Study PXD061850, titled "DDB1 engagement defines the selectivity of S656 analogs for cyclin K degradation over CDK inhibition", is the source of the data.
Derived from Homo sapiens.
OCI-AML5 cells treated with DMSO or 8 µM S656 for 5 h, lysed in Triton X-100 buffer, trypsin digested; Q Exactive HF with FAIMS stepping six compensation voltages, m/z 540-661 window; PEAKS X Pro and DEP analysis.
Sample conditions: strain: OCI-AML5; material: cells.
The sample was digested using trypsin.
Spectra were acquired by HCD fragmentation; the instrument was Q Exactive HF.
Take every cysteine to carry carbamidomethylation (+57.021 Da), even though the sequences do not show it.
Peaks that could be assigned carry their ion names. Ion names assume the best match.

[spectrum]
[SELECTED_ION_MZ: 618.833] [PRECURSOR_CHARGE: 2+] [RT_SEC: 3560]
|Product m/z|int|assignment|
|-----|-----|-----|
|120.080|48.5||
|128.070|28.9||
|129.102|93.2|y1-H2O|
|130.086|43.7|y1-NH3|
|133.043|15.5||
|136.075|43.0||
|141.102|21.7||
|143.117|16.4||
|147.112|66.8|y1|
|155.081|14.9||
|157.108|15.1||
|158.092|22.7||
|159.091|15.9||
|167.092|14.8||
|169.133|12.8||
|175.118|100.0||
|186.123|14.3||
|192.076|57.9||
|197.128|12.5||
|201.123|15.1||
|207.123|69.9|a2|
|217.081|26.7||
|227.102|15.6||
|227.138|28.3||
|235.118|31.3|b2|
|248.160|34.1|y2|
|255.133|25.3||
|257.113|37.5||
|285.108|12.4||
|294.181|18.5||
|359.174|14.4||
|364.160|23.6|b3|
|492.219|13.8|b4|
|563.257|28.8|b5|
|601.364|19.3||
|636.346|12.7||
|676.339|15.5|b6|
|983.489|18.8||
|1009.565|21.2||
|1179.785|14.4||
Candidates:
1. [Delta:H(2)C(2)]-AHEQALAELTK | high, 85%
Mods: an acetaldehyde adduct on the N-terminus | Cleavages seen: 7 of 10 | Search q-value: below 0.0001 | Protein match: Superkiller complex protein 2 (SKIC2, Q15477) | Location: 781-791 | Observed mass: 1235.651 Da